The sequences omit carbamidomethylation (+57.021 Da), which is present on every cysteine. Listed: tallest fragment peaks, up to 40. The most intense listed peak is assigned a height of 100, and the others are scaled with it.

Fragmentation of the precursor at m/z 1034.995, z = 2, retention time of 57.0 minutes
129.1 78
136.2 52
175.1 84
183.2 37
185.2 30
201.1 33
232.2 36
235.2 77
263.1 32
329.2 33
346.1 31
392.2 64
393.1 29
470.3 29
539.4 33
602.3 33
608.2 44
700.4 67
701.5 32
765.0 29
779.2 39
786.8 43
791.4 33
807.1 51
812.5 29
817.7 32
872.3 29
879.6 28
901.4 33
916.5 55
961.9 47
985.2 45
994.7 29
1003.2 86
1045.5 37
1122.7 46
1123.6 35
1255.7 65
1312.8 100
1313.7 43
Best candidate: VYEM[+15.9949]SMGPLEASRPWATK (confidence 90%) or VYEMSM[+15.9949]GPLEASRPWATK (confidence 5%)
Bonds covered: 8 of 17 | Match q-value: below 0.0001 | Protein: Leucine--tRNA ligase (leuS, A0R7H5) | Location: 750-767 | Taxon: Mycolicibacterium smegmatis | Residues whose order the peaks leave open: V1-Y2, M4-M6, P8-L9, A11-R13, P14-T17
Ion assignments (top candidate): y1-H2O 129.1, imm Y 136.2, a2 235.2, b2 263.1, b3 392.2, y5 602.3, b5-H2O 608.2, y8 916.5, b17++ 961.9, y9 1045.5, y11 1255.7, y12 1312.8, y12 iso1 1313.7

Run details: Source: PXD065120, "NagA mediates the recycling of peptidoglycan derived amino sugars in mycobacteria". Sample species: Mycolicibacterium smegmatis. Experimental condition: material: whole cells; medium: Middlebrook 7H9; time: mid-exponential phase (OD600 0.8); genotype: wild type. The protease here was trypsin. Acquired on Orbitrap Fusion. Expect fragment mass errors of up to 0.5 m/z.